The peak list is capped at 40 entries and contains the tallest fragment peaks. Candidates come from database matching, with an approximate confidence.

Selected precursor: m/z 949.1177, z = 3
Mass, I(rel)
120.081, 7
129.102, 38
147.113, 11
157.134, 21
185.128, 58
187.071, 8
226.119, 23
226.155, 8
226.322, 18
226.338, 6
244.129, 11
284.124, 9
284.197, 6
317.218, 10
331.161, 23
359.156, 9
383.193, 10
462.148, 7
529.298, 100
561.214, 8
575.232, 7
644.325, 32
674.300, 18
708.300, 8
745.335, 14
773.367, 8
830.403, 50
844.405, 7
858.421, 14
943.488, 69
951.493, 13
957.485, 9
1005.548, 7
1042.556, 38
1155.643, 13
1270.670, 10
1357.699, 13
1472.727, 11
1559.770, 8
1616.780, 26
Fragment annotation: y3 +PQS 331.161, b2 +GE 187.071, b6 708.300, y11-NH3 1270.670, imm(F) 120.081
Candidate: GEMDKFPTFNFEDPKFEVLDKPQS, 60%; something unlisted, 40%
Precursor neutral mass: 2844.331 Da

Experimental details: Material from Rattus norvegicus was analysed. Experimental condition: strain: Brown Norway; material: visual cortex. The proteins underwent trypsin digestion. Run on Orbitrap Exploris 480.